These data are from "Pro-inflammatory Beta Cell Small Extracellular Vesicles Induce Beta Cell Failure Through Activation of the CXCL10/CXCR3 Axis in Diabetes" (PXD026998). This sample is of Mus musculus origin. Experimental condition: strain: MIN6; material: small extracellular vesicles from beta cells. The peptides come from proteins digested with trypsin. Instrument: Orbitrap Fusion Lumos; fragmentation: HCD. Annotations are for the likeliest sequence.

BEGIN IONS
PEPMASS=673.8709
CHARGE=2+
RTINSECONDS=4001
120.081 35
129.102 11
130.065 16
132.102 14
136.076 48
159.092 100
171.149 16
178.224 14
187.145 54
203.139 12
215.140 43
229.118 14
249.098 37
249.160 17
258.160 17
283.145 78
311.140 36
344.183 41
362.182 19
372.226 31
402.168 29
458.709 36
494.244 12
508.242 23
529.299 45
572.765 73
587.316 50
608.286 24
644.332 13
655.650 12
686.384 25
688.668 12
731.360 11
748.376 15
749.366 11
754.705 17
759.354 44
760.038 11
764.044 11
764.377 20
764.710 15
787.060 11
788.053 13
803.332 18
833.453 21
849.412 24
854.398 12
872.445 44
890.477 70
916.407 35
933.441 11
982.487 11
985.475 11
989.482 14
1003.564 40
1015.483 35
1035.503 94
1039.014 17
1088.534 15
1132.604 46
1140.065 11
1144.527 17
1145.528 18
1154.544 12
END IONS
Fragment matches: 372.226 [y3 +PQK], 587.316 [y6 +GSA], 686.384 [y7 +V], 833.453 [y8 +F], 890.477 [y9 +G], 1003.564 [y10 +L], 1132.604 [y11 +E], 215.140 [b2 +TL], 344.183 [b3 +E], 129.102 [y1-H2O], 187.145 [a2], 120.081 [Imm-F]
Suggested sequence: TLELGFVGSAPQK
How sure: 99%
Alternative assignments: n/a
Calculated monoisotopic mass: 1345.7242 Da
Precursor error: +2.3 ppm
Bonds covered: 7 of 12
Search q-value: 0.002
Source protein: Neuroendocrine convertase 2 (Pcsk2, P21661)
Order not shown by the fragments: T1-L2, G8-A10, P11-K13